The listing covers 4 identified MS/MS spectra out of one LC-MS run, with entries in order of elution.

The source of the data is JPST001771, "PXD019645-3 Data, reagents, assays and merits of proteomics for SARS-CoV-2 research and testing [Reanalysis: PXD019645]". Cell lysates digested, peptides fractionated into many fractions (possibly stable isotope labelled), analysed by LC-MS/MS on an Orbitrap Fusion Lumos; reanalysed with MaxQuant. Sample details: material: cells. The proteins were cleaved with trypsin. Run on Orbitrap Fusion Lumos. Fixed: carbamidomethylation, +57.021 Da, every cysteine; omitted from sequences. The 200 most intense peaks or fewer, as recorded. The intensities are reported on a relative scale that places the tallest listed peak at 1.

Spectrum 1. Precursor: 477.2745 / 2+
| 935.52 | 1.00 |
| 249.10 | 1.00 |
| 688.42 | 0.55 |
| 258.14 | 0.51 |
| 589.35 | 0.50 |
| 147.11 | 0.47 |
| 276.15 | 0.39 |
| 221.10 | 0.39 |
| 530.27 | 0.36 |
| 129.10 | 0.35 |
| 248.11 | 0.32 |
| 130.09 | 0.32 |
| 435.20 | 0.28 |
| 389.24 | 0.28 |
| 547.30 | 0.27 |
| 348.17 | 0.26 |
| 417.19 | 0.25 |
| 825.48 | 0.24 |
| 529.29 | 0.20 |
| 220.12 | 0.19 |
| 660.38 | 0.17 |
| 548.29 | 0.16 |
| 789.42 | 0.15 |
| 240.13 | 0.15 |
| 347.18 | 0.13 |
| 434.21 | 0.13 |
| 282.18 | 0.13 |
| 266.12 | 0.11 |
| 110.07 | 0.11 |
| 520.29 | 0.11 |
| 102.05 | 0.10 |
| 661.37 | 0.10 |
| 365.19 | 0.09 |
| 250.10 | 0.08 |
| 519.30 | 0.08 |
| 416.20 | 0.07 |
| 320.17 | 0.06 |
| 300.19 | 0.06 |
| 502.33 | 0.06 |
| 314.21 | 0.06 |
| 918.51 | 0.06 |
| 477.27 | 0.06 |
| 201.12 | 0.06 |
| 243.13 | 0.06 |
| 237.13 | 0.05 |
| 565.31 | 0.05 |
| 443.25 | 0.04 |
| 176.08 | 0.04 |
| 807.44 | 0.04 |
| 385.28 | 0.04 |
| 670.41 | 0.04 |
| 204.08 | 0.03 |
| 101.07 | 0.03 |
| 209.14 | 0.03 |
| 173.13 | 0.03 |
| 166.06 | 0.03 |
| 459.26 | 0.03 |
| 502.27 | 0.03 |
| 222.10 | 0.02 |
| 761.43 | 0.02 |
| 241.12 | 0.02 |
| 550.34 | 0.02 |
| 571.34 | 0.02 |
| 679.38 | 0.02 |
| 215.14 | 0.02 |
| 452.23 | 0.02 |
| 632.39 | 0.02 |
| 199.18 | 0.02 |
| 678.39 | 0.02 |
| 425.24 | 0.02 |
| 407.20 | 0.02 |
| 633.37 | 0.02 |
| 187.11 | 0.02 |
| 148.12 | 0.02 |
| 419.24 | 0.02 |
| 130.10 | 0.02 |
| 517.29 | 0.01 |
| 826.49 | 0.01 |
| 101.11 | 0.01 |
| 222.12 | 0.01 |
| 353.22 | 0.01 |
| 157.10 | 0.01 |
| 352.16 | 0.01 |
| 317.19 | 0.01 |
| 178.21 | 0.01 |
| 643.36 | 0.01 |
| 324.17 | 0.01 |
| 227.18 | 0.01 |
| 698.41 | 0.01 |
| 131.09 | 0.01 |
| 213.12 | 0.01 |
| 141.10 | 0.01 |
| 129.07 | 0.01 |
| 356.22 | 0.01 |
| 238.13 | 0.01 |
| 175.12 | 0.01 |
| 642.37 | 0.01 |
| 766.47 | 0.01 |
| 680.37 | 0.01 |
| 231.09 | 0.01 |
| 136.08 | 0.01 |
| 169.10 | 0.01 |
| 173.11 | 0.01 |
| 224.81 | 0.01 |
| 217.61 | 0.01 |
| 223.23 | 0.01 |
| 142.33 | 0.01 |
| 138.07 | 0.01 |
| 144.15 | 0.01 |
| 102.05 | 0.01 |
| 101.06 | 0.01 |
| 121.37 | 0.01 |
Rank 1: QHVSIIEK
Estimated confidence: 0.99
Could also be: none
Assigned peaks:
ion	m/z
a1	101.07
Imm-K	101.11
Imm-E	102.05
Imm-H	110.07
y1-H2O	129.10
y1-NH3	130.09
y1-H2O 13C	130.10
y1-NH3 13C	131.09
y1	147.11
y1 13C	148.12
int(VS-H2O)	169.10
int(SI-CO)	173.13
int(VS)	187.11
int(II-CO)	199.18
int(SI)	201.12
int(HV-CO)	209.14
int(IE-CO)	215.14
b4-H2O^2+	217.61
int(II)	227.18
int(HV)	237.13
a2	238.13
int(IE)	243.13
b2-H2O	248.11
b2-NH3	249.10
b2-NH3 13C	250.10
y2-H2O	258.14
b2	266.12
y2	276.15
int(VSI-H2O)	282.18
int(VSI)	300.19
int(SII)	314.21
int(HVS)	324.17
b3-H2O	347.18
b3-NH3	348.17
int(IIE)	356.22
b3	365.19
y3	389.24
b4-H2O	434.21
b4-NH3	435.20
int(SIIE)	443.25
b4	452.23
y4	502.33
b5-H2O	547.30
b5-NH3	548.29
b5	565.31
y5-H2O	571.34
y5	589.35
b6-H2O	660.38
b6-NH3	661.37
y6-H2O	670.41
b6	678.39
y6	688.42
b7-H2O	789.42
b7	807.44
y7	825.48

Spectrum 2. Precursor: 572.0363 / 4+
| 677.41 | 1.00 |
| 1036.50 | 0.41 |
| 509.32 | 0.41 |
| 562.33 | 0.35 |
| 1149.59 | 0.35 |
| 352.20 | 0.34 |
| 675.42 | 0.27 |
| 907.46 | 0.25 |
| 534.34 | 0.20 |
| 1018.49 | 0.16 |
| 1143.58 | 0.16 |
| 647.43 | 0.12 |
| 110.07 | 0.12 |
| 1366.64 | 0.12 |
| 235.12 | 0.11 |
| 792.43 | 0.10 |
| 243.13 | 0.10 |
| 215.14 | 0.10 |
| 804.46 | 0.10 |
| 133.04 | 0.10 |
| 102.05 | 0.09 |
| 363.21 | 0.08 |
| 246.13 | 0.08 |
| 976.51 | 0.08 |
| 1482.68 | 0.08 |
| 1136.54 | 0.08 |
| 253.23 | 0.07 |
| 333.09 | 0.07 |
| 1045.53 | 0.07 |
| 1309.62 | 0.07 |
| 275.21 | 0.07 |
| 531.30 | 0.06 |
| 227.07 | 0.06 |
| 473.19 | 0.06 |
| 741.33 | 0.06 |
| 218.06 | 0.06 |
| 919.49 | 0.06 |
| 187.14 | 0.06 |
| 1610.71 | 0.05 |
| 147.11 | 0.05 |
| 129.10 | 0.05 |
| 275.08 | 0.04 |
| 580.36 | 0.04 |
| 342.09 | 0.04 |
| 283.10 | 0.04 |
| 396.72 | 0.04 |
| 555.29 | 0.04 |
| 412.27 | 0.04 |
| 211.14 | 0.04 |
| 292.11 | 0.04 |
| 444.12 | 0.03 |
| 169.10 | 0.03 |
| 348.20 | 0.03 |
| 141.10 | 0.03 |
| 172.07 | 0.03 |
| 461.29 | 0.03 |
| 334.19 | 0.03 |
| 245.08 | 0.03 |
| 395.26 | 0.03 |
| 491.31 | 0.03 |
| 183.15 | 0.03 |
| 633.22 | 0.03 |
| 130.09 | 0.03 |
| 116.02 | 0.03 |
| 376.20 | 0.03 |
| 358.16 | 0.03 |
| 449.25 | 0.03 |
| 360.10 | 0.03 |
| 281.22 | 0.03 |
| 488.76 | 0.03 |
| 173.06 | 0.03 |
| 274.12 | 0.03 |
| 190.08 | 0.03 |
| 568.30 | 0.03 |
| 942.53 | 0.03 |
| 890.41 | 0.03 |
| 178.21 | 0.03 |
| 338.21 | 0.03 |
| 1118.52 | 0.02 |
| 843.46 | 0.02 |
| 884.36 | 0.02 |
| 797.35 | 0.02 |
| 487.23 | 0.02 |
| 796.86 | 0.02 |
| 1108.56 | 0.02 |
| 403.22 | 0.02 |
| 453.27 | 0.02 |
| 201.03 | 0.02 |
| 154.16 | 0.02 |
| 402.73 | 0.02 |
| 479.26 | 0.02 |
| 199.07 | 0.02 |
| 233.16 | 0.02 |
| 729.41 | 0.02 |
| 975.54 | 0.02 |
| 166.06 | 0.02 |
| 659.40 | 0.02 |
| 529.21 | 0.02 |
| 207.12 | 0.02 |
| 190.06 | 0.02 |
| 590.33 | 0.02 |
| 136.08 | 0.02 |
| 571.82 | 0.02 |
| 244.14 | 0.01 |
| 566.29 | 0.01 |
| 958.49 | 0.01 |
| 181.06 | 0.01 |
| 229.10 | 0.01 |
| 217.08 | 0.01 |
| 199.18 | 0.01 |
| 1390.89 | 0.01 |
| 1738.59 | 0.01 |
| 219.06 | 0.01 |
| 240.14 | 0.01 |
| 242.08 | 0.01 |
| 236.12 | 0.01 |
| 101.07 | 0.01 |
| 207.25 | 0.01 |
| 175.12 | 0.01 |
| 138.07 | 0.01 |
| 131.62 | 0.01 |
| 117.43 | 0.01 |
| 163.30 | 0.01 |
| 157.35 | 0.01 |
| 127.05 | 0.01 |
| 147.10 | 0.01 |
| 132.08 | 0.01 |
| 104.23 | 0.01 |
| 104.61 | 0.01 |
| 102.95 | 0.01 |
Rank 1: TLHPLLEDGCIEDDPAPHKK
Estimated confidence: 0.99
Could also be: none
Assigned peaks:
ion	m/z
Imm-E	102.05
Imm-H	110.07
y1-H2O	129.10
y1-NH3	130.09
Imm-C(cam)	133.04
int(PA-CO)	141.10
y1	147.11
int(PA)	169.10
int(DG)	173.06
int(PL-CO)	183.15
a2	187.14
int(GC-CO)	190.06
int(HP-CO)	207.12
int(PL)	211.14
b2	215.14
int(ED-CO)	217.08
int(GC)	218.06
int(GC) 13C	219.06
int(ED-H2O)	227.07
int(HP)	235.12
int(HP) 13C	236.12
int(LE)	243.13
int(LE) 13C	244.14
int(ED)	245.08
int(CI-CO)	246.13
int(CI)	274.12
y2	275.21
int(DGC)	333.09
b3-H2O	334.19
b6^2+	338.21
int(EDD-H2O)	342.09
int(LHP)	348.20
b3	352.20
int(LED)	358.16
int(EDD)	360.10
int(PHK)	363.21
y7^2+	396.72
b7^2+	402.73
y3	412.27
b4	449.25
int(PLLE)	453.27
int(LHPL)	461.29
int(IEDD)	473.19
y4-H2O	491.31
y4	509.32
int(PAPHK)	531.30
a5	534.34
b5	562.33
y10-H2O^2+	566.29
int(PLLED)	568.30
y5	580.36
a6	647.43
b6	675.42
y6	677.41
y13^2+	741.33
y7	792.43
y14-NH3^2+	797.35
b7	804.46
y8	907.46
b8	919.49
b9-H2O	958.49
b9	976.51
y9-H2O	1018.49
y9	1036.50
b10-H2O	1118.52
b10	1136.54
y10	1149.59
y11	1309.62
y12	1366.64
y14	1610.71

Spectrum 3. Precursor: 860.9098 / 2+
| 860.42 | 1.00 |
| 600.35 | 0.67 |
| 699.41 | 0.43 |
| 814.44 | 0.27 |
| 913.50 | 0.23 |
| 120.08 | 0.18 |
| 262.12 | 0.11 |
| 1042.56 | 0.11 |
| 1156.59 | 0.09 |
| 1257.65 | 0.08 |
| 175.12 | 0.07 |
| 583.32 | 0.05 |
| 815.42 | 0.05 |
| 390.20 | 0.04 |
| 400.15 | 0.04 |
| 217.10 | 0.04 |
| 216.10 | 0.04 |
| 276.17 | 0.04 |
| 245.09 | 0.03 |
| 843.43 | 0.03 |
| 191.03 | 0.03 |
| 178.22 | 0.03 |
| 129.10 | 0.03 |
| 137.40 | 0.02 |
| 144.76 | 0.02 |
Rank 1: FNSDTNEVDVPLNTR
Estimated confidence: 0.99
Could also be: none
Assigned peaks:
ion	m/z
Imm-F	120.08
y1	175.12
int(TN)	216.10
b2-NH3	245.09
b2	262.12
y2	276.17
y3	390.20
y5-NH3	583.32
y5	600.35
y6	699.41
y7	814.44
y8	913.50
y9	1042.56
y10	1156.59
y11	1257.65

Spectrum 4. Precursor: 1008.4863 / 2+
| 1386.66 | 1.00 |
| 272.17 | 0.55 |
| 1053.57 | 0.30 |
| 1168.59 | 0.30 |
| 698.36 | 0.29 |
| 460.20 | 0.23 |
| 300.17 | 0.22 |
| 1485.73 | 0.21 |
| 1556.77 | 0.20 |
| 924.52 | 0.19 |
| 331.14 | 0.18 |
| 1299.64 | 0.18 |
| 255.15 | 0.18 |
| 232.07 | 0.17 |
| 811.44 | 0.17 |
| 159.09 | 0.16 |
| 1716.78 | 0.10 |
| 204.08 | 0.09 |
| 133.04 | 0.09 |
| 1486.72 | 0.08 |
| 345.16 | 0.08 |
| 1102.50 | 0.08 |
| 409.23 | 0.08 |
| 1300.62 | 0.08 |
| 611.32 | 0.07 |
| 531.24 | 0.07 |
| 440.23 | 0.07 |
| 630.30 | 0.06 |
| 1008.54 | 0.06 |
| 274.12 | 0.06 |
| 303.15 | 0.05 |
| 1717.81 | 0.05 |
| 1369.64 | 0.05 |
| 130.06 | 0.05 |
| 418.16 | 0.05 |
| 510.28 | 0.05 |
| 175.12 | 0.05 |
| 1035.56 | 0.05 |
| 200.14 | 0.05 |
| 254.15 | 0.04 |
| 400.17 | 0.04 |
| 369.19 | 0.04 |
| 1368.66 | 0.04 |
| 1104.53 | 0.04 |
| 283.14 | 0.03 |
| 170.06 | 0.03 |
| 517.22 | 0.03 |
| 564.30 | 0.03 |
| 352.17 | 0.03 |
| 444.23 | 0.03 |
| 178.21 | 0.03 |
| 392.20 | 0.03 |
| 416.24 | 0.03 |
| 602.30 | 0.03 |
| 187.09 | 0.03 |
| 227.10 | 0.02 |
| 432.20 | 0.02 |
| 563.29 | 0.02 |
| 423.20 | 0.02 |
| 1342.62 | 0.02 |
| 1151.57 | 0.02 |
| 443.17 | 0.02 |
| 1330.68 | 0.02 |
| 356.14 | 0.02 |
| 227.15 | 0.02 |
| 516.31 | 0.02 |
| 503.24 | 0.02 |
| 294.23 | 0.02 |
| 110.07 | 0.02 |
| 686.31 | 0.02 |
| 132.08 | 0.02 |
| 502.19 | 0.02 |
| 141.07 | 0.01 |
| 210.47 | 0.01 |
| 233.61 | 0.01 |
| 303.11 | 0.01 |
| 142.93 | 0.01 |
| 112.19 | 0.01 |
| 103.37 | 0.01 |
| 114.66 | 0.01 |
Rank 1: WLCAVSMDELLSTTHPR
Estimated confidence: 0.99
Could also be: none
Assigned peaks:
ion	m/z
Imm-H	110.07
Imm-C(cam)	133.04
Imm-W	159.09
y1	175.12
int(CA-CO)	204.08
int(CA)	232.07
y2-NH3	255.15
y2	272.17
int(LC)	274.12
b2	300.17
int(CAV)	331.14
int(LCA)	345.16
y3-NH3	392.20
y3	409.23
a3	432.20
int(LCAV)	444.23
b3	460.20
a4	503.24
y4	510.28
b4	531.24
y5	611.32
b5	630.30
y6	698.36
y7	811.44
y8	924.52
y9-H2O	1035.56
y9	1053.57
y10-NH3	1151.57
y10	1168.59
y11	1299.64
b11-H2O	1300.62
y12-H2O	1368.66
y12-NH3	1369.64
y12	1386.66
y13	1485.73
y14	1556.77
y15	1716.78